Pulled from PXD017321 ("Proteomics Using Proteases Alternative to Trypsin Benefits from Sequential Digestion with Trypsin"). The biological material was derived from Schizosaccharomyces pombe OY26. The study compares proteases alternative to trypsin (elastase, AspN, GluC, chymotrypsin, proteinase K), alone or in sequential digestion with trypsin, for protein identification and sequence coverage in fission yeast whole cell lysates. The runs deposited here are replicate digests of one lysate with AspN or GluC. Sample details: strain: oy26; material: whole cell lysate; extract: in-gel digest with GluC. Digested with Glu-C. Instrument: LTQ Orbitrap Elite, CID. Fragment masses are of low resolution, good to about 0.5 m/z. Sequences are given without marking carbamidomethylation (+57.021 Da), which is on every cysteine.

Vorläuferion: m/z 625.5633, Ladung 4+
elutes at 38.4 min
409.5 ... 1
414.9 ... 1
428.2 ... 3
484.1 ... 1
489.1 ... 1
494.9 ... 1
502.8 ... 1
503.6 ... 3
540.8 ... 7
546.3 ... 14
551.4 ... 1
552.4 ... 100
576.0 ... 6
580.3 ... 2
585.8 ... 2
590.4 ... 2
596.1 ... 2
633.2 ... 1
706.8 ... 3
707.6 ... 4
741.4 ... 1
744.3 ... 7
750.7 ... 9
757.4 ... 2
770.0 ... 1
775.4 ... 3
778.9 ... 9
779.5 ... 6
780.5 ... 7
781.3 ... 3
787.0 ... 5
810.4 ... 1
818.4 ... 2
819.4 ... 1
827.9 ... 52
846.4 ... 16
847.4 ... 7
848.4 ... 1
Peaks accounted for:
706.8  y12++
750.7  y13++
778.9  y14++
827.9  y15++
552.4  y15+++
775.4  b8+
846.4  b9+
546.3  y15-H2O+++ or y15-NH3+++
847.4  b9+ iso1
Proposed peptides:
1. AAQSKDSSAPGSGEPRPKTEKELE: good
Mods: none; Formula: C103H171N31O41; Monoisotopic mass: 2498.2249 Da; Explained intensity: 74%; Bonds covered: 5 of 23; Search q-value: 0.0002; From protein: Valine--tRNA ligase (vas2, O75005); Residues: 8-31; Taxon: Schizosaccharomyces pombe; Order not fixed by the main ion series: A1-S8, G13-E24